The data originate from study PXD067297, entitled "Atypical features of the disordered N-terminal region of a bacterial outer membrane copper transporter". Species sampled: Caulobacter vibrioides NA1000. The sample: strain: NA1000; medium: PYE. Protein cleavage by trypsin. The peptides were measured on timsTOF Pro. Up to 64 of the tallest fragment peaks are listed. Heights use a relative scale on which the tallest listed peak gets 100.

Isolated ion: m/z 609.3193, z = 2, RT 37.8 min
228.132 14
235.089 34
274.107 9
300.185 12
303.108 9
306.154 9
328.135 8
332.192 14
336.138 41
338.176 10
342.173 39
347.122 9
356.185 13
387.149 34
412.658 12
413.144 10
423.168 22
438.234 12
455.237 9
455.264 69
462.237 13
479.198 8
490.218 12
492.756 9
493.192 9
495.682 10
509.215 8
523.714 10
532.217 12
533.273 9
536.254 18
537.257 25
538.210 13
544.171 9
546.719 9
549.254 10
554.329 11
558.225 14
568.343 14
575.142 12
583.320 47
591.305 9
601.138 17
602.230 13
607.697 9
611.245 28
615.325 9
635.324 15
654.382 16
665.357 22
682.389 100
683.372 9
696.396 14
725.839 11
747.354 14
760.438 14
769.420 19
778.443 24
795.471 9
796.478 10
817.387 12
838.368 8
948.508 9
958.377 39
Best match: NINIQVISTSE (0.99)
PTMs: none
Formula: C51H88N14O20
Theoretical neutral mass: 1216.6299 Da
Precursor error: -4.8 ppm
Explained intensity: 42%
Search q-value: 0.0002
Species: Caulobacter vibrioides
Specificity: one end was not made by the enzyme
Stretches of unproven order: N1-I2, S10-E11
Assigned peaks: 682.389 = b6+ | 455.264 = b4+ | 583.320 = b5+ | 336.138 = y3+ | 342.173 = b3+ | 235.089 = y2+ | 778.443 = b7-NH3+ | 423.168 = y4+ | 665.357 = b6-NH3+ | 536.254 = y5+ | 635.324 = y6+ | 228.132 = b2+ | 438.234 = b4-NH3+ | 795.471 = b7+